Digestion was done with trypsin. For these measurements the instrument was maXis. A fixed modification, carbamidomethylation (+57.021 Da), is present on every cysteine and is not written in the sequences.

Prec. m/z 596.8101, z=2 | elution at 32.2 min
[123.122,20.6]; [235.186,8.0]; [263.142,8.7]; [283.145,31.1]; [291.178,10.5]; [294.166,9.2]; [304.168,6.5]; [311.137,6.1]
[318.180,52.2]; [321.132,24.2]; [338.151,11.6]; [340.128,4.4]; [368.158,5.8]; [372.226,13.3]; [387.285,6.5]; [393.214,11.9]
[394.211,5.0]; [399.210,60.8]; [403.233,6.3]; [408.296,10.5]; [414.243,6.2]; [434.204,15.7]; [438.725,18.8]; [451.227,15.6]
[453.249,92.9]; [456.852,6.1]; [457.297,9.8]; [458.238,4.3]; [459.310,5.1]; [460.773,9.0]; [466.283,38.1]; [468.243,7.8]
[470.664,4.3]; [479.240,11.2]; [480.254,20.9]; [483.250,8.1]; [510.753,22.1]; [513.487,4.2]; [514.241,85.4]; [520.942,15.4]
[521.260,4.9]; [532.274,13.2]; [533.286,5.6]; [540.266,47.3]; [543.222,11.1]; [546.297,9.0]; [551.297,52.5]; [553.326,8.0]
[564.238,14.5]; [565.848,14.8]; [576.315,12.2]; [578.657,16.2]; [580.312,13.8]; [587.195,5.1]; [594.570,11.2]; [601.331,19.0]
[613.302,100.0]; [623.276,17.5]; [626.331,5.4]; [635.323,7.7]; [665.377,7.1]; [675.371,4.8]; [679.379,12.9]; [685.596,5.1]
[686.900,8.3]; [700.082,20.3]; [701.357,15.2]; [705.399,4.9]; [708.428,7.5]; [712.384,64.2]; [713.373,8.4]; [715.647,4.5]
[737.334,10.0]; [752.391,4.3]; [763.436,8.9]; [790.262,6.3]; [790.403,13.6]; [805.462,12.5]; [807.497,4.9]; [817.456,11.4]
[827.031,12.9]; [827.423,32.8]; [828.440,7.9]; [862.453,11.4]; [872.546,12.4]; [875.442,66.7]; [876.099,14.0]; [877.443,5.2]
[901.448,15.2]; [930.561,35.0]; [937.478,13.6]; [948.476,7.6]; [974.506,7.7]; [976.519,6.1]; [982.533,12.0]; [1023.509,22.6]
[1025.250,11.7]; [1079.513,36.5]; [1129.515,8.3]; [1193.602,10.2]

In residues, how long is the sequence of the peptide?
10 residues in total.

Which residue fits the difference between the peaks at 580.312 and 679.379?
The step is 99.067; valine (V) has residue mass 99.068 and matches it.

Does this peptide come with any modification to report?
No modifications to list.

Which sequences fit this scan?
LGFYVVDSHR
Estimated probability: 99%
Competing matches: n/a

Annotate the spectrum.
294.166 = y2-H2O | 318.180 = b3 | 368.158 = int. GFY | 399.210 = y3 | 514.241 = y4 | 540.266 = y9^2+ | 580.312 = b5 | 613.302 = y5 | 679.379 = b6 | 712.384 = y6 | 875.442 = y7 | 1079.513 = y9

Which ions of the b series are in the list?
b3, b5 and b6.

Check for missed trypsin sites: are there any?
No, none.

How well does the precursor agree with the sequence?
Since the calculated m/z is 596.8091, the error works out to +1.7 ppm.